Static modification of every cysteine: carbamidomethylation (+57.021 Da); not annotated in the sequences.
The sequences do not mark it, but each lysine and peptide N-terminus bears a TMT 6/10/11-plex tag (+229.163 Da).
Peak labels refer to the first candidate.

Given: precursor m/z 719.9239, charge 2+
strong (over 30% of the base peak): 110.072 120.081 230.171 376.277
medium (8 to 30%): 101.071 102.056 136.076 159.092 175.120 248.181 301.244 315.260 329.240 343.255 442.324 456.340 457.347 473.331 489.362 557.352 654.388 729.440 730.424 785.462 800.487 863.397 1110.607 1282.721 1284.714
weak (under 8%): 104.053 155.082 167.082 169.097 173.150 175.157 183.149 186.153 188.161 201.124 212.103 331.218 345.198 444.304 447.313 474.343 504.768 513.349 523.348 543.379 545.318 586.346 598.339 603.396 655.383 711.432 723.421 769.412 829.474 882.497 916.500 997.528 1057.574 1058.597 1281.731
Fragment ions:
- 376.277: y1
- 523.348: y2
- 654.388: y3
- 769.412: y4
- 882.497: y5
- 997.528: y6
- 1110.607: y7
- 329.240: b1
- 442.324: b2
- 557.352: b3
- 785.462: b5
- 916.500: b6
- 301.244: a1
- 104.053: imm. M
- 120.081: imm. F
- 230.171: tag ion
Ranked matches: {"VIDLDMFK": 0.99}
Modified residues: only the fixed ones | Molecular formula: C61[13C]8H113N11[15N]2O17S | Intensity explained: 48% | Bonds covered: 7 of 7 | Source protein: Prolyl endopeptidase-like (PREPL, Q4J6C6) | Protein positions: 349-356 | Organism: Homo sapiens

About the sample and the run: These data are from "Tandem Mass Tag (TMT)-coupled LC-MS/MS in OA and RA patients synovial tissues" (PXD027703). The sample was taken from Homo sapiens. Experimental condition: run type: fraction series; material: synovial tissue; mixed groups: rheumatoid arthritis pools and osteoarthritis pools; extract: high pH reversed-phase peptide fraction. Enzymatic digestion was performed using trypsin. Setup: Q Exactive, HCD.